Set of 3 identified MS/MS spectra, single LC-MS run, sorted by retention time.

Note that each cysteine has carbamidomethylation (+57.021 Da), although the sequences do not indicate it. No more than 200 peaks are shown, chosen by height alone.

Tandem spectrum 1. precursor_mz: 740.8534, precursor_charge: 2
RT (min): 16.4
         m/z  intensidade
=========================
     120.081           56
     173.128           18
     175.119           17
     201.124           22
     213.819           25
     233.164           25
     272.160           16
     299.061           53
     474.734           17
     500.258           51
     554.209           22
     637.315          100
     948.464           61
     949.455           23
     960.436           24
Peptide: SIAM(+15.99)NPVDHPNGGR
Certainty: high
Error: +2.3 ppm | Backbone bonds with an ion: 6 of 13
Fragment annotation:
y6: 637.32
y9: 948.46
y5: 500.26
b2: 201.12
a2: 173.13
y9^2: 474.73
y1: 175.12
b3: 272.16

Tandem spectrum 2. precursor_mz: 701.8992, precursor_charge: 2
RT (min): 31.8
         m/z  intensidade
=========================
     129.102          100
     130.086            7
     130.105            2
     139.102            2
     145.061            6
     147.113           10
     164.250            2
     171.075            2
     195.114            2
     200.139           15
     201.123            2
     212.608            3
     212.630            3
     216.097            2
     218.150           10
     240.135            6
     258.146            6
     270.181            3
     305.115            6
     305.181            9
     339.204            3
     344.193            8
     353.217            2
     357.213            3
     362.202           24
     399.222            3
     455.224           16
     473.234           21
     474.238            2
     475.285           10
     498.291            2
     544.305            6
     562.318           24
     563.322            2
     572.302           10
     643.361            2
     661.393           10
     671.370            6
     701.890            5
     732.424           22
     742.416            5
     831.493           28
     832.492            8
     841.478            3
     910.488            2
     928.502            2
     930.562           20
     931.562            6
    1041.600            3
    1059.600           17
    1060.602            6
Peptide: SGAKEVVAVSIGSAK
Certainty: very high
Error: +0.8 ppm | Backbone bonds with an ion: 13 of 14
Fragment annotation:
y1-H2O: 129.10
y9: 831.49
y4: 362.20
y6: 562.32
y8: 732.42
b5: 473.23
y10: 930.56
y11: 1059.60
b5-H2O: 455.22
y2-H2O: 200.14
y7: 661.39
y1: 147.11
y2: 218.15
y5: 475.29
b6: 572.30
y3: 305.18
b4: 344.19
y9 M+1: 832.49
y1-NH3: 130.09
y10 M+1: 931.56
y6-H2O: 544.31
y11 M+1: 1060.60
b7: 671.37
int(KE): 258.15
int(KE-H2O): 240.14
b2: 145.06
b8: 742.42
int(KEV): 357.21
int(VVA): 270.18
int(EVVA): 399.22
int(KEV-H2O): 339.20
b9: 841.48
b11: 1041.60
b10: 928.50
y2-NH3: 201.12
y6 M+1: 563.32
b3: 216.10
b5 M+1: 474.24
b10-H2O: 910.49
y1-H2O M+1: 130.11

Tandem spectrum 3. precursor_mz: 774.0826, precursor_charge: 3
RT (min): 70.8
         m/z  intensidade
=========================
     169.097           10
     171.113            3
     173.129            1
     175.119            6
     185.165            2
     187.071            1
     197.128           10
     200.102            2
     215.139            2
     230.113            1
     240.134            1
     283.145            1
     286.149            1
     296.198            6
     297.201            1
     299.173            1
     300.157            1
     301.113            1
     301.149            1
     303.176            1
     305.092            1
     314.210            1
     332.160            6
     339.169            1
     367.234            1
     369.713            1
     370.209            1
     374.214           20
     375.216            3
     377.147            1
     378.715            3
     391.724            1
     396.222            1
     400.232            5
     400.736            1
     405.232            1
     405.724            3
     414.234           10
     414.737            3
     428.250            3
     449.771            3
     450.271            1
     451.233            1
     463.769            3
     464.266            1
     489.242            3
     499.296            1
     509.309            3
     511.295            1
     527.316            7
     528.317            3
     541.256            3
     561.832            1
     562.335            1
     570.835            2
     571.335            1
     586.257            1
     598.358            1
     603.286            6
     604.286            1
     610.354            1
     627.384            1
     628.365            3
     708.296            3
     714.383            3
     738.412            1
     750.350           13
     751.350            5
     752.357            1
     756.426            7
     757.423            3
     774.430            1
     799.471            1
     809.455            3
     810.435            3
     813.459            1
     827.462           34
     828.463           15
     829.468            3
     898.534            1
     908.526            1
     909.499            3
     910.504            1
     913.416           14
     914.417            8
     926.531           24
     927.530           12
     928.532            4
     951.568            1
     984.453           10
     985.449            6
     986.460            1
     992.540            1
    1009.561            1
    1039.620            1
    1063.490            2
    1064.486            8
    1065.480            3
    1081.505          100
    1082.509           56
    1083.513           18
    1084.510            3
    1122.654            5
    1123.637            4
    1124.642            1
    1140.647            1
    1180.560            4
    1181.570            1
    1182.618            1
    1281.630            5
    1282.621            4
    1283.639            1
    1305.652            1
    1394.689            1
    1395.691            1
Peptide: LGEKVTQAVITVPAYFNDAQR
Certainty: very high
Error: +1.6 ppm | Backbone bonds with an ion: 19 of 20
Fragment annotation:
y9: 1081.51
y9 M+1: 1082.51
b8: 827.46
b9: 926.53
y3: 374.21
y9 M+2: 1083.51
b8 M+1: 828.46
y7: 913.42
y6: 750.35
b9 M+1: 927.53
int(VP): 197.13
y8: 984.45
int(PA): 169.10
b8^2: 414.23
y9-NH3: 1064.49
y7 M+1: 914.42
b7: 756.43
b5: 527.32
y5: 603.29
y1: 175.12
y8 M+1: 985.45
int(VIT-H2O): 296.20
int(PAY): 332.16
y11: 1281.63
b11-H2O: 1122.65
y6 M+1: 751.35
b9 M+2: 928.53
b11-NH3: 1123.64
b4: 428.25
b6: 628.37
y9^2: 541.26
b8-H2O: 809.46
b2: 171.11
b8^2 M+1: 414.74
int(PAYFND): 708.30
b9^2: 463.77
b9-NH3: 909.50
y3 M+1: 375.22
b8-NH3^2: 405.72
y4: 489.24
b8 M+2: 829.47
b5 M+1: 528.32
b5-H2O: 509.31
b8-NH3: 810.44
b7^2: 378.72
b7 M+1: 757.42
y9 M+3: 1084.51
int(IT): 215.14
b11^2: 570.84
y9-H2O: 1063.49
int(QA): 200.10
int(TQA): 301.15
y5-NH3: 586.26
b7-H2O: 738.41
b3: 300.16
y2-NH3: 286.15
b9-H2O: 908.53
b11-NH3 M+1: 1124.64
int(TQ): 230.11
a8: 799.47
b6-H2O: 610.35
b8-H2O^2: 405.23
y2: 303.18
y6 M+2: 752.36
b9-NH3 M+1: 910.50
b11^2 M+1: 571.34
y5 M+1: 604.29
a9: 898.53
b11-H2O^2: 561.83
b11-H2O^2 M+1: 562.34
y8 M+2: 986.46
int(FND): 377.15
b10: 1039.62
int(VIT): 314.21
int(NDA): 301.11
b7-H2O^2: 369.71
int(QAV): 299.17
int(GE): 187.07
int(VIT-H2O) M+1: 297.20

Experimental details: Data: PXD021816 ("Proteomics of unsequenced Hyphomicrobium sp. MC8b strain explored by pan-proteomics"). This one is from Hyphomicrobium sp. MC8b. Differential label-free shotgun proteomics of the unsequenced dichloromethane-degrading bacterium Hyphomicrobium sp. MC8b grown with dichloromethane or methanol as sole carbon source (five biological replicates each in the study), searched against a pan-proteome database of 13 Hyphomicrobium genomes. The aim was to identify proteins needed for dichloromethane degradation, notably the DcmA dehalogenase. Experimental condition: strain: MC8b; material: cells; medium: mineral minimal medium; time: exponential phase; genome: PRJEB40967. Cleavage enzyme: trypsin. The instrument was Q Exactive HF.